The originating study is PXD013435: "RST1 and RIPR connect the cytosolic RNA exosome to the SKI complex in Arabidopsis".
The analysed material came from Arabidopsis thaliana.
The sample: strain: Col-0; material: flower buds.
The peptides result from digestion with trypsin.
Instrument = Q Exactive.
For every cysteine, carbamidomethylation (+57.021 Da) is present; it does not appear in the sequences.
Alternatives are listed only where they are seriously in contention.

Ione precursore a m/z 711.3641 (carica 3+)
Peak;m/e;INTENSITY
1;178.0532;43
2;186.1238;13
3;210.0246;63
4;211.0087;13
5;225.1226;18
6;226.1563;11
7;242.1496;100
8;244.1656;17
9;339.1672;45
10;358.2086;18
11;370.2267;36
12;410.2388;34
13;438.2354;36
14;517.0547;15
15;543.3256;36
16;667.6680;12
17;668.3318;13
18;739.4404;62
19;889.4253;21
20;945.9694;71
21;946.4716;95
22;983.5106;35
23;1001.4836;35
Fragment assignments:
244.1656 y2 +PK
358.2086 y3 +N
543.3256 y5 +GK
739.4404 y7 +PV
370.2267 y7^2+
983.5106 y9 +DE
889.4253 y16^2+
945.9694 y17^2+ +L
242.1496 b2 +IQ
226.1563 y2-H2O
1001.4836 y18-NH3^2+
225.1226 b2-NH3
186.1238 int GK
946.4716 y17^2+ isotope
Rank 1: IQLNSDHNVQDEPVGKNPK
Assignment confidence: probable
Modified residues: none
Formula: C90H146N28O32
Calculated mass: 2131.0658 Da
Error: +2.2 ppm
Bond coverage: 7 of 18
Precursor neutral mass: 2131.070 Da
Residues whose order the peaks leave open: I1-Q2, N4-Q10, D11-E12, P13-V14, G15-K16, P18-K19